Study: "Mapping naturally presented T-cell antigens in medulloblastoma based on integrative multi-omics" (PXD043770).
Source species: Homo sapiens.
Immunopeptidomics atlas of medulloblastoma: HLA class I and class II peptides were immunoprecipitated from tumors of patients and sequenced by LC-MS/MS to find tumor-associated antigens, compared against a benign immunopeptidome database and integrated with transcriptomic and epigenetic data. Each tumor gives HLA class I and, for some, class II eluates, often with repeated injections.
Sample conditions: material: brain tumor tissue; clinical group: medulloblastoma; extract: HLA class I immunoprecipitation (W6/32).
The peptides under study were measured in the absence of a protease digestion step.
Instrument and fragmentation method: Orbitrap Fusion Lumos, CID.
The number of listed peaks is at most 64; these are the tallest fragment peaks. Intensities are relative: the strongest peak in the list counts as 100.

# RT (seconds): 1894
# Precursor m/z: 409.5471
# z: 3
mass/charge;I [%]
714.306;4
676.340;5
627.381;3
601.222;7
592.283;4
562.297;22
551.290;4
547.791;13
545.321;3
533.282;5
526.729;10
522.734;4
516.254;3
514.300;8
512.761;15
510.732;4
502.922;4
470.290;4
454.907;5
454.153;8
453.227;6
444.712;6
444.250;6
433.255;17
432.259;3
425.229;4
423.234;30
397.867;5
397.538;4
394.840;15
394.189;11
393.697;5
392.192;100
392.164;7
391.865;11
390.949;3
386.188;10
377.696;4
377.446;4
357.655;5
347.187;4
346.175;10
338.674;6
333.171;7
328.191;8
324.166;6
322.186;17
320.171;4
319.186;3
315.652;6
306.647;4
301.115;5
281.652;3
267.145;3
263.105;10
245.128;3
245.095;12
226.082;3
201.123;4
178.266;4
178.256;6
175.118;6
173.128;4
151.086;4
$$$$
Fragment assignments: 175.118 y1 +R; 322.186 y2 +F; 423.234 y3 +T; 551.290 y4 +Q; 333.171 y5++ +N; 320.171 b2 +RY; 433.255 b3 +L; 562.297 b4 +E; 281.652 b4++; 676.340 b5 +N; 338.674 b5++; 453.227 b7++ +QT; 533.282 y4-H2O; 267.145 y4-H2O++; 324.166 y5-H2O++; 393.697 b6-H2O++; 394.189 b6-NH3++; 444.712 b7-NH3++
Peptide matches:
#1 RYLENQTFR (high, 99%)
Molecular formula: C54H83N17O16
Precursor mass error: -0.7 ppm
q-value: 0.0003
Source protein: Kinesin-like protein KIF2A (KIF2A, O00139)
Residues: 267-275
Protein's organism: Homo sapiens